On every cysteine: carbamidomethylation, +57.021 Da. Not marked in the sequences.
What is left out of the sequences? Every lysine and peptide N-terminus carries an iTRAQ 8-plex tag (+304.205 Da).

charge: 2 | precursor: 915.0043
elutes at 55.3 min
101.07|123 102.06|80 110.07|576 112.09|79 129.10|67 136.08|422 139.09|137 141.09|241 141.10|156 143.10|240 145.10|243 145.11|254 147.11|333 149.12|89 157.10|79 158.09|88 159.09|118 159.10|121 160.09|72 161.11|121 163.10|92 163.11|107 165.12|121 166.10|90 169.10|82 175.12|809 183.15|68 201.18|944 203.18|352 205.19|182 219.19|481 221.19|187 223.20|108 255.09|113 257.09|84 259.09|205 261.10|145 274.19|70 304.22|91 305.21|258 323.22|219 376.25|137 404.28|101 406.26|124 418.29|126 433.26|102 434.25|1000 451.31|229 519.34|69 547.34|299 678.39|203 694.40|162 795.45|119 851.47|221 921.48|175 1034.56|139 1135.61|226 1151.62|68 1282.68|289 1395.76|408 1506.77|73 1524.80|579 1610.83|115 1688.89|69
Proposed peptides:
1. ELFTINEQYIVR | firm
Modifications: only the fixed ones
Calculated mass: 1828.0038 Da
Explained intensity: 39%
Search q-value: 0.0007
Neutral mass: 1827.994 Da
Residues the ladder does not order: N6-E7, Q8-I10
Ion assignments:
101.07|123[imm. Q] 102.06|80[imm. E] 110.07|576[unassigned] 112.09|79[imm. R-NH3] 129.10|67[unassigned] 136.08|422[imm. Y] 139.09|137[unassigned] 141.09|241[unassigned] 141.10|156[unassigned] 143.10|240[unassigned] 145.10|243[unassigned] 145.11|254[unassigned] 147.11|333[unassigned] 149.12|89[unassigned] 157.10|79[unassigned] 158.09|88[y1-NH3] 159.09|118[unassigned] 159.10|121[unassigned] 160.09|72[unassigned] 161.11|121[unassigned] 163.10|92[unassigned] 163.11|107[unassigned] 165.12|121[unassigned] 166.10|90[unassigned] 169.10|82[unassigned] 175.12|809[y1] 183.15|68[unassigned] 201.18|944[unassigned] 203.18|352[unassigned] 205.19|182[unassigned] 219.19|481[unassigned] 221.19|187[unassigned] 223.20|108[unassigned] 255.09|113[unassigned] 257.09|84[unassigned] 259.09|205[unassigned] 261.10|145[unassigned] 274.19|70[y2] 304.22|91[unassigned] 305.21|258[cleaved tag] 323.22|219[unassigned] 376.25|137[unassigned] 404.28|101[unassigned] 406.26|124[a1] 418.29|126[unassigned] 433.26|102[unassigned] 434.25|1000[b1] 451.31|229[unassigned] 519.34|69[a2] 547.34|299[b2] 678.39|203[y5] 694.40|162[b3] 795.45|119[b4] 851.47|221[unassigned] 921.48|175[y7] 1034.56|139[y8] 1135.61|226[y9] 1151.62|68[b7] 1282.68|289[y10] 1395.76|408[y11] 1506.77|73[unassigned] 1524.80|579[unassigned] 1610.83|115[unassigned] 1688.89|69[unassigned]

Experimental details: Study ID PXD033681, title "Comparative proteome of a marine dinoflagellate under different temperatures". Origin (species): Prorocentrum donghaiense. Conditions of this sample: material: cells; medium: K medium in filtered seawater (30 psu); itraq mix: 19, 22, 25 and 28 °C, two biological replicates each. Digestion of the proteins employed trypsin. Which instrument and fragmentation? Q Exactive and HCD.